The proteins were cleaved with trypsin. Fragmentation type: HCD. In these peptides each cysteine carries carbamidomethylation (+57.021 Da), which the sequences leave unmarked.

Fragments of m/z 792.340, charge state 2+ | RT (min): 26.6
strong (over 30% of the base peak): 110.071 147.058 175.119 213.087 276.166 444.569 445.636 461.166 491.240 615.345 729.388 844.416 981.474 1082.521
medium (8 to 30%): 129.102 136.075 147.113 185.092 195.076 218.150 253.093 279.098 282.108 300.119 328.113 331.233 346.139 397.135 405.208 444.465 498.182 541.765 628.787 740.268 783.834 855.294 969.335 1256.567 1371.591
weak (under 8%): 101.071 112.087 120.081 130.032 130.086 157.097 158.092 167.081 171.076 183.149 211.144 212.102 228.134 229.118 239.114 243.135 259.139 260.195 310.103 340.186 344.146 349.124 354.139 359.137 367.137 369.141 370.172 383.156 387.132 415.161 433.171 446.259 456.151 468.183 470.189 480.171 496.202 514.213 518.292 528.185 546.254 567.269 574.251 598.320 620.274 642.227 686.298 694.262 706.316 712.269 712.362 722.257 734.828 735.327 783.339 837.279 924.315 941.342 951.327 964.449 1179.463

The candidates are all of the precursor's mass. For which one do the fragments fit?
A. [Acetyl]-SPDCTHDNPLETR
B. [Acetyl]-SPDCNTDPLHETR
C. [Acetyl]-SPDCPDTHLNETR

Option A.

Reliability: high, 95%
What each peak is: {"immonium H": 110.07, "immonium R-NH3": 112.09, "y1-NH3": 158.09, "y1": 175.12, "internal PL-CO": 183.15, "internal PD-CO": 185.09, "internal PL": 211.14, "internal NP": 212.10, "internal PD": 213.09, "internal TH": 239.11, "internal LE": 243.14, "internal HD": 253.09, "y2-NH3": 259.14, "y2": 276.17, "internal PLE": 340.19, "internal THD": 354.14, "internal HDN": 367.14, "y3": 405.21, "internal THDN": 468.18, "y8^2+": 491.24, "y4": 518.29, "y9^2+": 541.77, "y5-NH3": 598.32, "y5": 615.35, "a6": 712.27, "y6-NH3": 712.36, "b6-H2O": 722.26, "y6": 729.39, "b6": 740.27, "parent-H2O^2+": 783.34, "parent-NH3^2+": 783.83, "b7-H2O": 837.28, "y7": 844.42, "b7": 855.29, "a8": 941.34, "b8-H2O": 951.33, "y8-NH3": 964.45, "b8": 969.34, "y8": 981.47, "y9": 1082.52, "b10": 1179.46}